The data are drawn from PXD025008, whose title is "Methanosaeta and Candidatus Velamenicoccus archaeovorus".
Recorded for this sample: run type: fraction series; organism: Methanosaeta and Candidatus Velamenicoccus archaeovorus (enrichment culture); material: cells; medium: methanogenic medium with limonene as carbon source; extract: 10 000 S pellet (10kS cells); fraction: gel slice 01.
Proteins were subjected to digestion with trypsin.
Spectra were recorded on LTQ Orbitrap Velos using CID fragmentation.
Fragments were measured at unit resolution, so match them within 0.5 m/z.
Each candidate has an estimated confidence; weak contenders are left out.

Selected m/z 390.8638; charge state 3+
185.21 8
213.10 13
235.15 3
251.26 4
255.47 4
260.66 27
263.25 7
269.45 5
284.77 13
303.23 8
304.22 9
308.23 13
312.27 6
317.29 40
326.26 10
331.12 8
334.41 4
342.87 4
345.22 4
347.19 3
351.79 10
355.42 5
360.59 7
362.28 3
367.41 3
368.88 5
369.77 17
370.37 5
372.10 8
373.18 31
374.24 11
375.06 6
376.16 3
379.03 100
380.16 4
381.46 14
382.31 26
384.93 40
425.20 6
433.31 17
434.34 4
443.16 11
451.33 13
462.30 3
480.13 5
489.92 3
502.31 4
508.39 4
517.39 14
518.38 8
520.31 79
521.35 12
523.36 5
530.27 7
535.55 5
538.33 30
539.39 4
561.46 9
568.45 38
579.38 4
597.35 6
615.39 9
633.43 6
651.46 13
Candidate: HLEASLSEER (prob. 0.99)
Mods: none | Monoisotopic mass: 1169.5677 Da | Precursor mass error: +1.6 ppm | Share of listed intensity explained: 44% | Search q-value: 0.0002 | Observed mass: 1169.570 Da
Ion assignments: [(520.31, "y4"), (317.29, "y5^2"), (384.93, "precursor-H2O^3"), (538.33, "b5"), (260.66, "y4^2 or b5-H2O^2"), (433.31, "y3"), (369.77, "b7^2"), (517.39, "y9^2"), (651.46, "b6"), (451.33, "b4"), (521.35, "y4 isotope"), (351.79, "y6-H2O^2"), (326.26, "b6^2"), (615.39, "y5-H2O"), (304.22, "y2"), (539.39, "b5 isotope"), (251.26, "b2"), (502.31, "y4-H2O"), (362.28, "b3-H2O")]